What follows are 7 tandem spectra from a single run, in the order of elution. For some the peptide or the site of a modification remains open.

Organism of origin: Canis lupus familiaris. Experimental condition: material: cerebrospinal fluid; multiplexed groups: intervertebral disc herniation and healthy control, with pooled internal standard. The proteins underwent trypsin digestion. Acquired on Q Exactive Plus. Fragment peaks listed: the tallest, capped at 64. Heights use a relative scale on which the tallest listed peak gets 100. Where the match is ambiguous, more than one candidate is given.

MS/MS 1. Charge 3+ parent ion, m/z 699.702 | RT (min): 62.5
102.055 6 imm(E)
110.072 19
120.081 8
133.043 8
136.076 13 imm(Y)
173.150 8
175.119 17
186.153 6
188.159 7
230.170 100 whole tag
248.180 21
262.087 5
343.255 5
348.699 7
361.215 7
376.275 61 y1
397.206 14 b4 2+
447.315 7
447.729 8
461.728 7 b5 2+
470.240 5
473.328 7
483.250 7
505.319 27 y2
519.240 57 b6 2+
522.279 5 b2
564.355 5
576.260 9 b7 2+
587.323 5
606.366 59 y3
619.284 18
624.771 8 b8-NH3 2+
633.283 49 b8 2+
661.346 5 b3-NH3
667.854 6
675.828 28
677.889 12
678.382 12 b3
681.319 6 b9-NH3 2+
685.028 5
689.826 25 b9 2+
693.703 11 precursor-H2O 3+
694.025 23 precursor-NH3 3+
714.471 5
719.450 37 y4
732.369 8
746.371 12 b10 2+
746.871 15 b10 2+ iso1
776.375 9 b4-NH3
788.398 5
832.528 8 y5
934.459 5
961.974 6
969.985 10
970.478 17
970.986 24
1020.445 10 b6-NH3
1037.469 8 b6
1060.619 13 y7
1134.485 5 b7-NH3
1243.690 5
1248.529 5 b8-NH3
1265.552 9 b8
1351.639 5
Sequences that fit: {"[TMT6plex]-YERDEDNNLLTEK[TMT6plex]": "99%"}
Calculated mass: 2096.0792 Da; Cleavages seen: 11 of 12; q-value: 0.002; Protein match: SPARC (SPARC, A0A8C0QBE3); Residues: 179-191

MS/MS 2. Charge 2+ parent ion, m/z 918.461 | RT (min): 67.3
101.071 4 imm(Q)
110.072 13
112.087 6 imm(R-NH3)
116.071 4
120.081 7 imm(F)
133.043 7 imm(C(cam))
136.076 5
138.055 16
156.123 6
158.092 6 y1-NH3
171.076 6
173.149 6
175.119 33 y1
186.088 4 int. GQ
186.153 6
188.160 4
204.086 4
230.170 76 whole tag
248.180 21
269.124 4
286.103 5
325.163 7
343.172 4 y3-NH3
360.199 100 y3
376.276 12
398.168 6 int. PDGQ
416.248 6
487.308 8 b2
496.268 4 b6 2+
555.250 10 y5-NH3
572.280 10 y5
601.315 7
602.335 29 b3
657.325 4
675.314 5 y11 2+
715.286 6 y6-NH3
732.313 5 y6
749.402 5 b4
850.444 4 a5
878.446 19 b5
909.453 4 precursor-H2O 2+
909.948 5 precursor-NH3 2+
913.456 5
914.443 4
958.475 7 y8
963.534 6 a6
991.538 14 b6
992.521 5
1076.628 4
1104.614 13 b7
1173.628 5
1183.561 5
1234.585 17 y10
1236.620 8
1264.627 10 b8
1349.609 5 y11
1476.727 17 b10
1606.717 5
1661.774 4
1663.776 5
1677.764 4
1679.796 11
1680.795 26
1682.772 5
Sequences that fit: {"[TMT6plex]-KEDFELLC[Carbamidomethyl]PDGQR": "75%", "K[TMT6plex]EDFELLC[Carbamidomethyl]PDGQR": "20%"}
The site of the modification is ambiguous.
Protein match: Serotransferrin (INHCA, A0A8C0TKF4); Residues: 633-645

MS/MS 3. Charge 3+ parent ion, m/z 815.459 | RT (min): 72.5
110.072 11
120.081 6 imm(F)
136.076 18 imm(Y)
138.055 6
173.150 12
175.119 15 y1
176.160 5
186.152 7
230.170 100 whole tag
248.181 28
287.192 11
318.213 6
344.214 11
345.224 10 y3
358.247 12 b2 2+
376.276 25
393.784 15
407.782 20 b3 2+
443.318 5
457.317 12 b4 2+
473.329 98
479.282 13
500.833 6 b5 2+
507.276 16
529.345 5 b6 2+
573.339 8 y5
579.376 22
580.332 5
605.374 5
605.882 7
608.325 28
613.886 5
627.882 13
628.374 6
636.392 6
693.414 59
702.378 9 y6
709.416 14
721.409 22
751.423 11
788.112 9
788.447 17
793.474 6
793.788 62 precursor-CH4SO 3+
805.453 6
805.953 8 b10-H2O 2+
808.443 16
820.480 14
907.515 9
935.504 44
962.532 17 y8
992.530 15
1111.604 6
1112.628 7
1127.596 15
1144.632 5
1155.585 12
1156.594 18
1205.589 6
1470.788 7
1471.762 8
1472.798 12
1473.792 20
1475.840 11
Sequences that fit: {"[TMT6plex]-K[TMT6plex]QVVSGM[Oxidation]NYFLEVEIGR via the M+1 peak": "90%"}
Calculated mass: 2442.3347 Da; Cleavages seen: 10 of 16; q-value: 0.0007

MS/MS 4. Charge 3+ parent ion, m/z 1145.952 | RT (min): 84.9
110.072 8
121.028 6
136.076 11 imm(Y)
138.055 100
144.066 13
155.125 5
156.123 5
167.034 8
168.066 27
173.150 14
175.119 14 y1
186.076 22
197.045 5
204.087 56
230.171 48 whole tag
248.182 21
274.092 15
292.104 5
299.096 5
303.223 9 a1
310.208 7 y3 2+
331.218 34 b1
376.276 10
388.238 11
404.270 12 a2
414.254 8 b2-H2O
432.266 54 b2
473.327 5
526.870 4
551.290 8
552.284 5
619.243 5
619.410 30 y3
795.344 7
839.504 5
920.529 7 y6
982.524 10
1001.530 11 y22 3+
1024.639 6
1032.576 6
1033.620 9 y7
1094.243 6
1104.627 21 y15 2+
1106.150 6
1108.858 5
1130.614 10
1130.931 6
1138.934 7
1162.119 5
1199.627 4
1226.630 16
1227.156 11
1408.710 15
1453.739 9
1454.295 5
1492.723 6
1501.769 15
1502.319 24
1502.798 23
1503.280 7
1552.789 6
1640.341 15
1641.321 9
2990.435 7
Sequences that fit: {"[TMT6plex]-TTPPQLDEDGSYFLYSK[TMT6plex]LSVDK[TMT6plex]SR via the M+2 peak": "90%"}
Calculated mass: 3432.8385 Da; Cleavages seen: 7 of 23; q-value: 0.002

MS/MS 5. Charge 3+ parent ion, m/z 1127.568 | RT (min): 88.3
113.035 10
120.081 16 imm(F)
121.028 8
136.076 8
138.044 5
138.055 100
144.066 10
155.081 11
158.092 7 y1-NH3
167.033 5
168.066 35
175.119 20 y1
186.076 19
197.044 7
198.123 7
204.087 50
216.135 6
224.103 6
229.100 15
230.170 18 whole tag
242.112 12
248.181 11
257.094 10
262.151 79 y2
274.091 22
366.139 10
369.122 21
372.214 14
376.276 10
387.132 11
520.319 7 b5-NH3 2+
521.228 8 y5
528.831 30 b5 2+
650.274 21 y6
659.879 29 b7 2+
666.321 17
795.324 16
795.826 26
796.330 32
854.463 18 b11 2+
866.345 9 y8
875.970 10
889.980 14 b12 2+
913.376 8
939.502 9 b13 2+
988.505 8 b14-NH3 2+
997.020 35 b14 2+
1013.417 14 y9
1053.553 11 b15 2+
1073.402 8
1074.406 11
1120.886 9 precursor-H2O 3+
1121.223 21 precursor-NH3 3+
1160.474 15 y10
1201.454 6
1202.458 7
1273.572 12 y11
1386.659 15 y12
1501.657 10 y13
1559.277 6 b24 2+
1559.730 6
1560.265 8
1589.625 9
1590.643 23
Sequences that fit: {"[TMT6plex]-K[TMT6plex]RPTDFDTSSNAVDLLFFTDESGDSR via the M+2 peak": "99%"}
Calculated mass: 3377.6781 Da; Cleavages seen: 14 of 25; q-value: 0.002

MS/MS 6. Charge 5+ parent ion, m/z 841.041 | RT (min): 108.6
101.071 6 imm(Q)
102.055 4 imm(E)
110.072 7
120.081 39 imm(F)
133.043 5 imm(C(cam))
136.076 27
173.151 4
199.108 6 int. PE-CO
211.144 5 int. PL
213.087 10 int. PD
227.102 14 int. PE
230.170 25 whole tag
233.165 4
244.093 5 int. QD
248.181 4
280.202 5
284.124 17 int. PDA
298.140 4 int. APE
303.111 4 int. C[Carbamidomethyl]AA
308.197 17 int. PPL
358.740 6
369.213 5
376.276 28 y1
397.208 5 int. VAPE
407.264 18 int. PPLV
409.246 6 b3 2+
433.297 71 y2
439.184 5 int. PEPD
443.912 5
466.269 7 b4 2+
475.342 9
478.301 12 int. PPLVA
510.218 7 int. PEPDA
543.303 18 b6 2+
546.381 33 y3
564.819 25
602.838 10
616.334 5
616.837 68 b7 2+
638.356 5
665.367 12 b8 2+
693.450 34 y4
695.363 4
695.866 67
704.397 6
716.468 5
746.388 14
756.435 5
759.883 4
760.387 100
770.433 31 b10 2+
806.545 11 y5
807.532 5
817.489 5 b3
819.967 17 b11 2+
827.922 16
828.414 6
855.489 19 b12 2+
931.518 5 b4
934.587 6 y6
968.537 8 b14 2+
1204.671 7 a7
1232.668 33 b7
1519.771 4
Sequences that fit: {"[TMT6plex]-K[TMT6plex]DDNPGFPPLVAPEPDALC[Carbamidomethyl]AAFQDNEQLFLGK[TMT6plex]": "90%"}
Calculated mass: 4200.1810 Da; Cleavages seen: 15 of 31; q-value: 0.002; Protein match: Albumin (ALB, P49822); Residues: 130-161

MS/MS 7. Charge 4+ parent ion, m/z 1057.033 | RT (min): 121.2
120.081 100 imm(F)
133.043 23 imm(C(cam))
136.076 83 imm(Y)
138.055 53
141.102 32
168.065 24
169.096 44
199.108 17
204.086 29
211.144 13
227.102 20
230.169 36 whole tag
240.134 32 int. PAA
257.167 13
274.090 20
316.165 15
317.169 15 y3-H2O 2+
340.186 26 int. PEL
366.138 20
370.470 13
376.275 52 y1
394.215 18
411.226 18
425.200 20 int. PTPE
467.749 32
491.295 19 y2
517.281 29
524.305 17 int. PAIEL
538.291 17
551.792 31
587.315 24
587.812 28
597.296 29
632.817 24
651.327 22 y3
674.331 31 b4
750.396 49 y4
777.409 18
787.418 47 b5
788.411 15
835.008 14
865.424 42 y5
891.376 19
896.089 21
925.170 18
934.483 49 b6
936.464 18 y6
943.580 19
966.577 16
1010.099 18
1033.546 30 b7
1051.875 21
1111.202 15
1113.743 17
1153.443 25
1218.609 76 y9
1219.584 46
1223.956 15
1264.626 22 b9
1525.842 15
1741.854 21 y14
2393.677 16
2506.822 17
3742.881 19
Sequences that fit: {"[TMT6plex]-TPMDIFVC[Carbamidomethyl]AYFMPAAPTPELPAIELPANADVC[Carbamidomethyl]DK[TMT6plex] via the M+2 peak": "85%"}
Calculated mass: 4222.0905 Da; Cleavages seen: 13 of 33; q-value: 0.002; Protein match: Vitamin D-binding protein (GC, A0A8P0TJY2); Residues: 321-354